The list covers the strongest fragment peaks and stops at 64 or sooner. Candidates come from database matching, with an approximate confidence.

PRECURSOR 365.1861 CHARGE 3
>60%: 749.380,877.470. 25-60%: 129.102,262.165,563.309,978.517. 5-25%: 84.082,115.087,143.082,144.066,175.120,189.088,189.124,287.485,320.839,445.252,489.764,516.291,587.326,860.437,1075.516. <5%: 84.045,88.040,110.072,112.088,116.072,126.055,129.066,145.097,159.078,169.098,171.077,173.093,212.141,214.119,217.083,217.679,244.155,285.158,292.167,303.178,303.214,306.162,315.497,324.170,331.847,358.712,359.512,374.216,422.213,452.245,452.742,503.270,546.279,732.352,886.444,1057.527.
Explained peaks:
  84.045 immonium E-H2O
  84.082 immonium K-NH3
  88.040 a1
  112.088 immonium R-NH3
  173.093 b3^2+
  175.120 y1
  189.088 a2
  217.083 b2
  306.162 y2
  359.512 p-NH3^3+
  489.764 y8^2+
  546.279 y4-NH3
  563.309 y4
  732.352 y6-NH3
  749.380 y6
  860.437 y7-NH3
  877.470 y7
  978.517 y8
Leading candidate: DTKGETRMR, firm, 99%
Formula: C42H76N16O16S
Monoisotopic mass: 1092.5346 Da
Precursor mass error: +1.7 ppm
Explained intensity: 58%
Backbone bonds with an ion: 6 of 8
Protein match: Histone-lysine N-methyltransferase SETD1B (SETD1B, Q9UPS6)
Protein positions: 179-187

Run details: The analysed material came from Homo sapiens. Was there a digestion step? No, the peptides were measured without protease treatment. Acquisition was done on orbitrap.